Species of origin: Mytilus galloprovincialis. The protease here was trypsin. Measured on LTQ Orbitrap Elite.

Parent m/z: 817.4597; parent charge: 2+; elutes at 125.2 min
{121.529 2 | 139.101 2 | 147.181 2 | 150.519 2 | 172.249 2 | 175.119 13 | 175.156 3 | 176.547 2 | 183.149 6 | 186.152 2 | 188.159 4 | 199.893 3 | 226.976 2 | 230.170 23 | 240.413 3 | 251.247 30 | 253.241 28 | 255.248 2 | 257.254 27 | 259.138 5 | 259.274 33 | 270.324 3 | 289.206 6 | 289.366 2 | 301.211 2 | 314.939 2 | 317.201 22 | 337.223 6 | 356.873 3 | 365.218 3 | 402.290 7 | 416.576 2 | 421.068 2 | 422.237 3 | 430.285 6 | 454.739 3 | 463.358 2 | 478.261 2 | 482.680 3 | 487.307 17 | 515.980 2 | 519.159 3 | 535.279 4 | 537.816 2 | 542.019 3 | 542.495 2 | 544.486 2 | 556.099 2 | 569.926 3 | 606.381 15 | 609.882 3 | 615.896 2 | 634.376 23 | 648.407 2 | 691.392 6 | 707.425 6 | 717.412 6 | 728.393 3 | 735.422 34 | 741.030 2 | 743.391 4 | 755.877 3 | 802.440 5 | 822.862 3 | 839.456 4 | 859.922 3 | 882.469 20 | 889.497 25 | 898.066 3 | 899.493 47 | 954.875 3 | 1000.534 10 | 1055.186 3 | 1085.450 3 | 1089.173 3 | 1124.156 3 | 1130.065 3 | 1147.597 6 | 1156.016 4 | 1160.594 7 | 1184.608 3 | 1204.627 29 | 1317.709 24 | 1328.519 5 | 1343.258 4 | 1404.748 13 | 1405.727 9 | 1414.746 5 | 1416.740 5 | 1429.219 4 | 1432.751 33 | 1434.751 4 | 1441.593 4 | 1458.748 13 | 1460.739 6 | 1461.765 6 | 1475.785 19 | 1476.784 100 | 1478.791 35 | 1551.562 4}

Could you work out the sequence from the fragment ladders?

Precursor m/z 817.4597, charge 2+, neutral mass 1632.905 Da.

The y series goes from the C-terminus, and its starting value is water plus a proton (19.018):
y1 175.119: +156.101 = R
y 478.261: +303.142 = a gap that fits M(+15.99) + R (order open)
y 535.279: +57.018 = G
y 802.440: +267.161 = a gap that this step does not resolve
y 899.493: +97.053 = P
y 1000.534: +101.041 = T
y 1147.597: +147.063 = F
y 1204.627: +57.030 = G
y 1317.709: +113.082 = L/I
Last y -> MH+ (whole peptide): 316.20 = S with the terminal +229.16

b ions: N-terminus first, starting mass one proton (1.007):
b1 317.201: +316.194 = S with the terminal +229.16
b2 430.285: +113.084 = L/I
b3 487.307: +57.022 = G
b4 634.376: +147.069 = F
b5 735.422: +101.046 = T
b7 889.497: +154.075 = a gap that fits G + P (order open)

Joining the ladders at b 889.497 and y 802.440: 57.02 = G
Joining the ladders at b 889.497 and y 535.279: 210.14 = a gap that fits L/I + P (order open)

So far the sequence reads (tmt)-SLGFTPG[210.14]G[303.142]R, with masses in place of the unread parts. I and L are not distinguished.

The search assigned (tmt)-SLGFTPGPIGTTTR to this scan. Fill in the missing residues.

- PI: calculated 210.137, observed 210.14
- TTT: calculated 303.143, observed 303.142
Peptide mass: 1632.904 Da (calculated).

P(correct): 99%
Annotation:
175.119 y1
230.170 whole tag
259.138 y2-NH3
289.206 a1
317.201 b1
365.218 int PGPI
402.290 a2
422.237 int PGPIG
430.285 b2
478.261 y4
487.307 b3
535.279 y5
606.381 a4
634.376 b4
707.425 a5
717.412 b5-H2O
728.393 y7-NH3
735.422 b5
802.440 y8
882.469 y9-NH3
889.497 b7
899.493 y9
1000.534 y10
1147.597 y11
1204.627 y12
1317.709 y13